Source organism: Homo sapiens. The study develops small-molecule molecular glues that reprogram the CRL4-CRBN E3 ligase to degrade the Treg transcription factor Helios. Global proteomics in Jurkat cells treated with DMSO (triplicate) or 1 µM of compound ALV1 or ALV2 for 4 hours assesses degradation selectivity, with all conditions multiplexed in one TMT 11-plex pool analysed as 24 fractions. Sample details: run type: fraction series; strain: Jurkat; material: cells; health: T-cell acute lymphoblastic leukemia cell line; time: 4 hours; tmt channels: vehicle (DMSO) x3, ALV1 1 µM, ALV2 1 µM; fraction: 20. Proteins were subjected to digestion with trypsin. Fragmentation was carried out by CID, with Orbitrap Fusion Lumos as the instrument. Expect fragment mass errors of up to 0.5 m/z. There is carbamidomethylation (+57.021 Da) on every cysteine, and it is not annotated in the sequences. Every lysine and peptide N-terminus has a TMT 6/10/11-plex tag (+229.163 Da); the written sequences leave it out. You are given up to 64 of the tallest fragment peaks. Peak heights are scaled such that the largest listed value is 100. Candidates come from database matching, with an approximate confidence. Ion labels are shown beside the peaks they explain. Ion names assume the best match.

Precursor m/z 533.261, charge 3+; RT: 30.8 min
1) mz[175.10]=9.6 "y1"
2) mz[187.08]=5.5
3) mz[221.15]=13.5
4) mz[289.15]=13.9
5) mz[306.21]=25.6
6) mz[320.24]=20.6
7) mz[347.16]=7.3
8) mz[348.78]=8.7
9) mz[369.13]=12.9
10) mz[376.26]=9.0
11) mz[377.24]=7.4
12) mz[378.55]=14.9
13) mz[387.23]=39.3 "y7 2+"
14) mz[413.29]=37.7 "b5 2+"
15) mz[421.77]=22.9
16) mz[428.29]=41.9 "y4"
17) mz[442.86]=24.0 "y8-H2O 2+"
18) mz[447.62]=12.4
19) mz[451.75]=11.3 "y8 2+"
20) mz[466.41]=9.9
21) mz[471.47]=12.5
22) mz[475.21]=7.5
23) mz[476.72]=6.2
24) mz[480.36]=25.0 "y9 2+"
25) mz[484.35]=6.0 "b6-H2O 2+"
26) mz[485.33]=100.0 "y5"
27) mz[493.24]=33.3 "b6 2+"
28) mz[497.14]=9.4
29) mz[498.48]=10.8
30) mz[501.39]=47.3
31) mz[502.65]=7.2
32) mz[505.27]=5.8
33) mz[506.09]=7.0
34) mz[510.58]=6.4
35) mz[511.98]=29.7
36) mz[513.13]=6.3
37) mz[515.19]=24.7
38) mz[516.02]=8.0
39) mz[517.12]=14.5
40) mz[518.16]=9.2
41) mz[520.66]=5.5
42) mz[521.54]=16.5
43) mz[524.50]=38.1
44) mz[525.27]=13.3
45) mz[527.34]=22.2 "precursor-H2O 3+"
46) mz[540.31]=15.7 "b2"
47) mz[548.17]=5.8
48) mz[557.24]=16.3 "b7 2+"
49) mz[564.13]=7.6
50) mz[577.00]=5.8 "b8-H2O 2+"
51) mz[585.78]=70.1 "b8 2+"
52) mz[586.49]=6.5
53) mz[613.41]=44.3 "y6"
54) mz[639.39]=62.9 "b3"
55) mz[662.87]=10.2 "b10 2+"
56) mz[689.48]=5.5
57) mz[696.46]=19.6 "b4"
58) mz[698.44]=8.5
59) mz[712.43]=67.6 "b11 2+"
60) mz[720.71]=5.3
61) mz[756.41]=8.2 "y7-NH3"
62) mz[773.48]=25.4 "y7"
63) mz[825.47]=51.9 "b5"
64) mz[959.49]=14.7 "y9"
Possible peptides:
* M[+15.9949]YVGECQGPGVR [99%]
PTMs: oxidation on M1; Chemical formula: C64[13C]4H109N18[15N]O21S2; Theoretical neutral mass: 1596.7591 Da; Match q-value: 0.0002; Protein match: Rab3 GTPase-activating protein catalytic subunit (RAB3GAP1, Q15042); Protein's organism: Homo sapiens; Measured neutral mass: 1596.761 Da; Residues the ladder does not order: M1-Y2, P9-G10